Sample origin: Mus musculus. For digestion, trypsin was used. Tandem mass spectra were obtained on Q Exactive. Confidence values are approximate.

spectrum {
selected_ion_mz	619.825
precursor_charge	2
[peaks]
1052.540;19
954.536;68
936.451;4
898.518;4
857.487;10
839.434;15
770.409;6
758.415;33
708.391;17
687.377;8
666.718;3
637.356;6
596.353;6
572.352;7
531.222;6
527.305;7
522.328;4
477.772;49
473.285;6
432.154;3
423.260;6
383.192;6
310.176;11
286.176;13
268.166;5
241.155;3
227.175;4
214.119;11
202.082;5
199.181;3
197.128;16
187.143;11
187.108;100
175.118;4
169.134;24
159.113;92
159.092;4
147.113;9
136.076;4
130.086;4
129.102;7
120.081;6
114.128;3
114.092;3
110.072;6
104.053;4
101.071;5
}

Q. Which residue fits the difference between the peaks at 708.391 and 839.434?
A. Measured gap 131.043 versus residue mass 131.040: a match to methionine (M).

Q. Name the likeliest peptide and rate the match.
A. SVVNMADVIYK
Confidence: 0.99

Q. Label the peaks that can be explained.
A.
ion	m/z
immonium M	104.05
y1-H2O	129.10
y1-NH3	130.09
immonium Y	136.08
y1	147.11
a2	159.11
b2	187.11
int. VN	214.12
b3-H2O	268.17
b3	286.18
y2	310.18
b4-NH3	383.19
y3	423.26
int. NMAD	432.15
y4	522.33
y5	637.36
y6	708.39
y7	839.43
y8-NH3	936.45
y9	1052.54

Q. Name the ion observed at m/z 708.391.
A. That's y6 at m/z 708.391, in other words the last 6 residues (ADVIYK), charge 1+.

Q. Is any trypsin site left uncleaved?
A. None.